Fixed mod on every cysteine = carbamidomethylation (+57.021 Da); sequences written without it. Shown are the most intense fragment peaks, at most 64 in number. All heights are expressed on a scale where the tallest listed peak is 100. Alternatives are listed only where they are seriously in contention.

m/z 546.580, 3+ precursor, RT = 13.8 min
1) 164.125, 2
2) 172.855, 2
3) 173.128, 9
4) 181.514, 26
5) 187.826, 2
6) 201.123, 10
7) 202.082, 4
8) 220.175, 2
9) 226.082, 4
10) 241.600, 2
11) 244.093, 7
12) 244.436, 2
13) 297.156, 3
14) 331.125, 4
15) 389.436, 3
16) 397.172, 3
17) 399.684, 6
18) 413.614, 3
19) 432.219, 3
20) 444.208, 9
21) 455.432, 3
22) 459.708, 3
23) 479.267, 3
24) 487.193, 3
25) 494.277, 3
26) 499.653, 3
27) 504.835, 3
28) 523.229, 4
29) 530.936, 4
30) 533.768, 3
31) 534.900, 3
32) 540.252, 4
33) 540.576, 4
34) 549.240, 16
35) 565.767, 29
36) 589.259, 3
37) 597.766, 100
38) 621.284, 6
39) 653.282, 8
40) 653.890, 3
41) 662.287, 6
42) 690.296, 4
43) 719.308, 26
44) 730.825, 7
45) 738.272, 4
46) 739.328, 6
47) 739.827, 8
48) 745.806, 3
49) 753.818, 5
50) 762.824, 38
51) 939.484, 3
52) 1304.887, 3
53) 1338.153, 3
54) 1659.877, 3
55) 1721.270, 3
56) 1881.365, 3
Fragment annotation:
mz,ion
523.229,y4
399.684,y6++ +M(+15.99)K
549.240,y9++ +PSD
597.766,y10++ +P
662.287,y11++ +E
719.308,y12++ +N
762.824,y13++ +S
201.123,b2 +IS
444.208,b4 +NE
565.767,y10-CH4SO++
589.259,y10-NH3++
653.282,y11-H2O++
730.825,y13-CH4SO++
753.818,y13-H2O++
297.156,b3-H2O
621.284,b6-NH3
173.128,a2
540.576,precursor-H2O+++
202.082,int. SN
226.082,int. NE-H2O
244.093,int. NE
331.125,int. SNE
397.172,int. PPSD
Best match: ISNEPPSDM(+15.99)KSNM(+15.99)R
Posterior probability: 0.99
Modifications: oxidation on M9 and oxidation on M13
Bond coverage: 7 of 13
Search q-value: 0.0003
Measured neutral mass: 1636.718 Da

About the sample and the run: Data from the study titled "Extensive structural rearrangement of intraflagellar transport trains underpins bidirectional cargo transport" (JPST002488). Sample source (organism): Chlamydomonas reinhardtii. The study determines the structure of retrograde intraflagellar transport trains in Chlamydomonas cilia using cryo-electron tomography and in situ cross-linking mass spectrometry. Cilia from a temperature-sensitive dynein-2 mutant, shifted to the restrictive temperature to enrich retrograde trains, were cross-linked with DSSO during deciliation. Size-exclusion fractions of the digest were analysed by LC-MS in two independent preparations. Protease used: trypsin. Recorded on Orbitrap Eclipse.